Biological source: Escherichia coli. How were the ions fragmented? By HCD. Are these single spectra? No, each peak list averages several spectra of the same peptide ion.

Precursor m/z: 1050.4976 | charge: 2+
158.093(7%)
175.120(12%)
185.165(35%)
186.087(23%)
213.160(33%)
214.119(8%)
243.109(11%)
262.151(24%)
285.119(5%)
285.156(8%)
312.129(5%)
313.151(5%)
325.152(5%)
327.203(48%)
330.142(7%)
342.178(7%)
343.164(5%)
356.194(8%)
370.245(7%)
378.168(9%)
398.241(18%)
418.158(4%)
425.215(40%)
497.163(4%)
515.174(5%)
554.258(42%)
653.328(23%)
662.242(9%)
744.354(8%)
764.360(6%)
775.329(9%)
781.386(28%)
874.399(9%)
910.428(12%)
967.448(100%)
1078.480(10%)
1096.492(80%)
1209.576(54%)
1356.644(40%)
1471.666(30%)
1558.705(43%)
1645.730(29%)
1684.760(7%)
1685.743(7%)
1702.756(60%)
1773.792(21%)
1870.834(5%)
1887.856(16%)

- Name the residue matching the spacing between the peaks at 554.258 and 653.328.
  Observed 99.070, residue mass 99.068, matched to valine (V).

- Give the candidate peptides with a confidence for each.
  IVNAGSSDFLEGEQVEYSR
Posterior probability: 0.99

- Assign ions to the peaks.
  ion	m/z
y1-NH3	158.09
y1	175.12
a2	185.17
NA internal	186.09
b2	213.16
VN internal	214.12
NAG internal	243.11
y2	262.15
VNA internal	285.16
b3	327.20
NAGS internal	330.14
VNAG internal	342.18
a4	370.25
b4	398.24
y3	425.22
y4	554.26
y5	653.33
b8	744.35
y6-NH3	764.36
y6	781.39
b9-NH3	874.40
y7	910.43
y8	967.45
y9-H2O	1078.48
y9	1096.49
y10	1209.58
y11	1356.64
y12	1471.67
y13	1558.71
y14	1645.73
y15-H2O	1684.76
y15-NH3	1685.74
y15	1702.76
y16	1773.79

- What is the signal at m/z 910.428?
  m/z 910.428: y7, the last 7 residues (EQVEYSR), charge 1+.

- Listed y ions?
  y1, y2, y3, y4, y5, y6, y7, y8, y9, y10, y11, y12, y13, y14, y15 and y16.

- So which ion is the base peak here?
  Assignment for m/z 967.448: y8, i.e. the last 8 residues (GEQVEYSR), charge 1+.